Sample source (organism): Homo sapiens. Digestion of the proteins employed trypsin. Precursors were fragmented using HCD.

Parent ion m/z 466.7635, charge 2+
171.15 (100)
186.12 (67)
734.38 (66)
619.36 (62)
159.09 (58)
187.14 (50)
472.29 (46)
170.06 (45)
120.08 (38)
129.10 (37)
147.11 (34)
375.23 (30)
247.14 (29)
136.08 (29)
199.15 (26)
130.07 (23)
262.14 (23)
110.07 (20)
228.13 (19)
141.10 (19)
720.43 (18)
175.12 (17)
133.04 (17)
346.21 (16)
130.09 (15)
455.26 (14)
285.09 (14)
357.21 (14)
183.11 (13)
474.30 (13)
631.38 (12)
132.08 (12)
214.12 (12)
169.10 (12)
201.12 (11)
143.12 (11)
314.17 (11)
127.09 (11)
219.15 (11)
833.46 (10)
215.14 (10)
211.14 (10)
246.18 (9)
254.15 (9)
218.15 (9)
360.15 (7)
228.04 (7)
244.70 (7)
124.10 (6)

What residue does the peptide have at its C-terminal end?
R, arginine.

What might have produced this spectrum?
1. VVDFPLSR 99%

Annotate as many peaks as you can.
175.12 [y1]; 472.29 [y4]; 619.36 [y5]; 734.38 [y6]; 833.46 [y7]; 199.15 [b2]; 314.17 [b3]; 455.26 [y4-17]; 228.13 [y4-17^2]; 171.15 [a2]; 120.08 [Imm-F]

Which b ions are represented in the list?
b2 and b3.

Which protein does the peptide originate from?
Inter-alpha-trypsin inhibitor heavy chain H5 (ITIH5, Q86UX2), residues 685 to 692.

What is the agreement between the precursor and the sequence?
The calculated m/z is 466.7636, so the error is -0.3 ppm.